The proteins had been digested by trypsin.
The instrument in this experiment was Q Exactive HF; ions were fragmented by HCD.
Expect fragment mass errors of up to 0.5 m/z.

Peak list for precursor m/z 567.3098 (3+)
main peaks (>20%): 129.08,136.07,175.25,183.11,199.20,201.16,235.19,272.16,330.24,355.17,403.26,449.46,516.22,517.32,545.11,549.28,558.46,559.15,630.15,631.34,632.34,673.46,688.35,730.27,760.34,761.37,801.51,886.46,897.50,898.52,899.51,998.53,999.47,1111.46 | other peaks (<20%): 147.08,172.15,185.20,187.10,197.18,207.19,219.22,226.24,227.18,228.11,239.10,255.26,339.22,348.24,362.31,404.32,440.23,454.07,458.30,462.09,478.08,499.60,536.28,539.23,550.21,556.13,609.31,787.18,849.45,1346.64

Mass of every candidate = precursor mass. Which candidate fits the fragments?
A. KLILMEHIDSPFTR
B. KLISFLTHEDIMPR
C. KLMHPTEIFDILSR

B

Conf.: confident
Peaks accounted for:
175.25 → y1
272.16 → y2
355.17 → b3
403.26 → y3
449.46 → y7++ or y11+++
499.60 → y8++
516.22 → y4
517.32 → y4 isotope
556.13 → y9++
630.15 → y10++
631.34 → y5
673.46 → y11++
730.27 → y12++
760.34 → y6
761.37 → y6 isotope
897.50 → y7
998.53 → y8
999.47 → y8 isotope
1111.46 → y9